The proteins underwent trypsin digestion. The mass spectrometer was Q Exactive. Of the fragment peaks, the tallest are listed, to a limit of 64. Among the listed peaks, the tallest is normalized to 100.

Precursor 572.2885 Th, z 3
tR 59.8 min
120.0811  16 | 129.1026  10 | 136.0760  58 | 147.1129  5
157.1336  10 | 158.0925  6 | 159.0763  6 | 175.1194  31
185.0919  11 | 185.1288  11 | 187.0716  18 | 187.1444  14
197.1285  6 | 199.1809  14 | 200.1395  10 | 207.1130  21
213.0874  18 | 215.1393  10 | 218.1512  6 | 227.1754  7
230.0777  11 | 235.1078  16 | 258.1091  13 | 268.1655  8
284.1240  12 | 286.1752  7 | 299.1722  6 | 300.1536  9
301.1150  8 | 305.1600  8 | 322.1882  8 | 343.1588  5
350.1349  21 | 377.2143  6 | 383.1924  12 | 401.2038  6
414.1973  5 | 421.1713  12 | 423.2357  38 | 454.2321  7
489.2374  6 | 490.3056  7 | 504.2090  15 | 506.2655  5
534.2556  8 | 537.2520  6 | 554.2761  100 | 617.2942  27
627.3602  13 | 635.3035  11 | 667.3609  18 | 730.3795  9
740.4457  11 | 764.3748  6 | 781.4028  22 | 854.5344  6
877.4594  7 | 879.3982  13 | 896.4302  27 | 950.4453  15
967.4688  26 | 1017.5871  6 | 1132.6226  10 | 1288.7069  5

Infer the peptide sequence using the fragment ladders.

Precursor: m/z 572.2885; charge: 3+; neutral mass: 1713.844 Da.

y ladder as read from the C-terminus, with water plus a proton (19.018) as the base:
y1 175.1194: +156.1016 = R
y2 322.1882: +147.0688 = F
y3 423.2357: +101.0475 = T
y4 554.2761: +131.0404 = M
y5 667.3609: +113.0848 = L/I
y6 781.4028: +114.0419 = N
y7 896.4302: +115.0274 = D
y8 967.4688: +71.0386 = A
The whole peptide (MH+) lies 747.38 above the last y ion, matching residues left unassigned

Stepping through the b ions from the N-terminus, beginning from a proton (1.007):
b2 235.1078: +234.1005 = maybe A + Y, or F + S, or H + P; order not shown
b3 350.1349: +115.0271 = D
b4 421.1713: +71.0364 = A
b5 534.2556: +113.0843 = L/I
b6 635.3035: +101.0479 = T

Between the cleavages of b 635.3035 and y 967.4688, by the precursor mass: 113.09 = L/I

Partial sequence: {234.1005}DALTLADNLMTFR. Any L could be I.

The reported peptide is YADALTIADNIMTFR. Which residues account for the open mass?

YA weighs 234.100, for the gap of 234.1005.
Calculated mass 1713.840 Da; observed 1713.844 Da.

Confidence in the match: very strong
Annotation:
y1+ 175.1194
y2+ 322.1882
y3+ 423.2357
y4+ 554.2761
y5+ 667.3609
y6+ 781.4028
y7+ 896.4302
y8+ 967.4688
b2+ 235.1078
b3+ 350.1349
b4+ 421.1713
b5+ 534.2556
b6+ 635.3035
y1-NH3+ 158.0925
y2-NH3+ 305.1600
y4-NH3+ 537.2520
y6-NH3+ 764.3748
y7-NH3+ 879.3982
y8-NH3+ 950.4453
b6-H2O+ 617.2942
b7-H2O+ 730.3795
a2+ 207.1130
int. AL-CO 157.1336
int. AD-CO 159.0763
int. AL 185.1288
int. AD 187.0716
int. LT-CO 187.1444
int. LT-H2O 197.1285
int. LT 215.1393
int. DN 230.0777
int. ADA 258.1091
int. ALT-H2O 268.1655
int. ALT 286.1752
int. DAL 300.1536
int. ADN 301.1150
int. DNI 343.1588
int. DALT 401.2038
int. IADN 414.1973
F immonium 120.0811
Y immonium 136.0760